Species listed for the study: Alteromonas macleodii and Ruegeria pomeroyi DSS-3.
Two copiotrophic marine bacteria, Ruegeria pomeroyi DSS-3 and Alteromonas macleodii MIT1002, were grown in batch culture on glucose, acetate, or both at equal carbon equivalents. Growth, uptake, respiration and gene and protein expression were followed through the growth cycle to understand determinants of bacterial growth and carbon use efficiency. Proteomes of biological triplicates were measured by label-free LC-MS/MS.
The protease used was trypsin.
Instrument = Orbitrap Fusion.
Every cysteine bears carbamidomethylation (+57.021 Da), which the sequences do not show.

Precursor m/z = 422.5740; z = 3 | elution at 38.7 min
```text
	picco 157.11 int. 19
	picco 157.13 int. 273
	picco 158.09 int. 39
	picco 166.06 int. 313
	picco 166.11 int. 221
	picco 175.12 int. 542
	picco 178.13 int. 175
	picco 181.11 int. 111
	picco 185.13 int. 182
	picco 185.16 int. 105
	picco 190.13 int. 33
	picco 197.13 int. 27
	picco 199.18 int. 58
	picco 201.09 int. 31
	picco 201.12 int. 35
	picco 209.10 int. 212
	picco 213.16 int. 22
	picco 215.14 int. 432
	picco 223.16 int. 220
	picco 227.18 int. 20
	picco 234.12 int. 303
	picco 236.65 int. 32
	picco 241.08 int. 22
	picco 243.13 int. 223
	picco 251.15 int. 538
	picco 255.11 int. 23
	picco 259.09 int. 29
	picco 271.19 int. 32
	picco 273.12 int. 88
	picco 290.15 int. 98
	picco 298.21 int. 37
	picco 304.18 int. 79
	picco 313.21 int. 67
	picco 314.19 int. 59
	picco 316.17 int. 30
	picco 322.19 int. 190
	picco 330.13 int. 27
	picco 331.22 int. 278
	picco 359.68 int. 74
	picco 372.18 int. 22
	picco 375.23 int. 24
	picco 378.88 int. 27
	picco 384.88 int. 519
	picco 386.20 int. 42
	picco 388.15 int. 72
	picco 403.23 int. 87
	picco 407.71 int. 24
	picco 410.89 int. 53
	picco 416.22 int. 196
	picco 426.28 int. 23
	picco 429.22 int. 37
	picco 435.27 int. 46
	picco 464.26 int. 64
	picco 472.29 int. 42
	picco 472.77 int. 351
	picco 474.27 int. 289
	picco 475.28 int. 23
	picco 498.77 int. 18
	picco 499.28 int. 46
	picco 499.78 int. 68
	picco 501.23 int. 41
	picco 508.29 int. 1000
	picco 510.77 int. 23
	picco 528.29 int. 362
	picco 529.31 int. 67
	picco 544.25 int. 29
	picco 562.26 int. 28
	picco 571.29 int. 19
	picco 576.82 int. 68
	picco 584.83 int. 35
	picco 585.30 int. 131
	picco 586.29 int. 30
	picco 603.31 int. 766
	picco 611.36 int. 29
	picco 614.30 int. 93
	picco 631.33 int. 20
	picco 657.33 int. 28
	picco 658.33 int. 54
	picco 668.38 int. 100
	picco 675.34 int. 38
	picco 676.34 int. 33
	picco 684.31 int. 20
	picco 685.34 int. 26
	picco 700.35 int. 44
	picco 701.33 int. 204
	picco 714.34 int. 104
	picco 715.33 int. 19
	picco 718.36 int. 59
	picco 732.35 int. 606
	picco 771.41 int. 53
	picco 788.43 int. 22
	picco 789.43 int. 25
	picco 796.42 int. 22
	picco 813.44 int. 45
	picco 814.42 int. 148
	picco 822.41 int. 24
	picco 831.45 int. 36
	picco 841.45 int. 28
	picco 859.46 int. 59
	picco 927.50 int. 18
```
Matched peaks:
* 175.12 = y1
* 331.22 = y2
* 166.11 = y2^2
* 631.33 = y5
* 316.17 = y5^2
* 718.36 = y6
* 359.68 = y6^2
* 831.45 = y7
* 416.22 = y7^2
* 472.77 = y8^2
* 508.29 = y9^2
* 576.82 = y10^2
* 384.88 = y10^3
* 251.15 = b2
* 322.19 = b3
* 435.27 = b4
* 157.11 = y1-H2O
* 158.09 = y1-NH3
* 313.21 = y2-H2O
* 314.19 = y2-NH3
* 429.22 = y3-NH3
* 614.30 = y5-NH3
* 700.35 = y6-H2O
* 701.33 = y6-NH3
* 813.44 = y7-H2O
* 814.42 = y7-NH3
* 407.71 = y7-NH3^2
* 927.50 = y8-NH3
* 499.28 = y9-H2O^2
* 304.18 = b3-H2O
* 223.16 = a2
* 157.13 = internal AI-CO
* 181.11 = internal HA-CO
* 185.13 = internal AI
* 199.18 = internal IL-CO
* 201.12 = internal LS
* 209.10 = internal HA
* 227.18 = internal IL
* 255.11 = internal SGQ-H2O
* 273.12 = internal SGQ
* 298.21 = internal AIL
* 386.20 = internal LSGQ
* 388.15 = internal SGQD
Suggested sequence: LHAILSGQDRR (99%)
Modifications: none
Mass error: +0.1 ppm
Explained intensity: 54%
Cleavages seen: 8 of 10
Taxon: Ruegeria pomeroyi
Order not shown by the fragments: G7-D9
Probably mixed in: IEEAIDR, charge 2, m/z 423.22; its peaks: b2 243.13, y2 290.15, b3 372.18, y3 403.23, y4 474.27, y5 603.31, y6 732.35